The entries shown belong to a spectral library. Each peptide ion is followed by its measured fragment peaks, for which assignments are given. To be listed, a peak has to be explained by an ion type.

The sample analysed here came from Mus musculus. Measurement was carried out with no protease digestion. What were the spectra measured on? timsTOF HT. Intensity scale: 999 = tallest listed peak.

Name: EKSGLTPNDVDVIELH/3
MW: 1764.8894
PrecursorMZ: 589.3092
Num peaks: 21
269.164 142 y2
359.194 82 int(SGLT)
380.194 102 y3-H2O
398.205 202 y3
462.725 125 b9-H2O++
471.731 112 b9++
497.268 130 b5-H2O
511.288 417 y4
512.263 61 b10-H2O++
575.788 80 y10++
598.320 364 b6-H2O
610.361 310 y5
616.333 320 b6
707.368 71 y6-H2O
725.387 999 y6
809.417 116 b8-H2O
824.458 72 y7
939.480 65 y8
942.452 356 b9
1023.514 62 b10-H2O
1156.546 67 b11
Posterior probability: 99%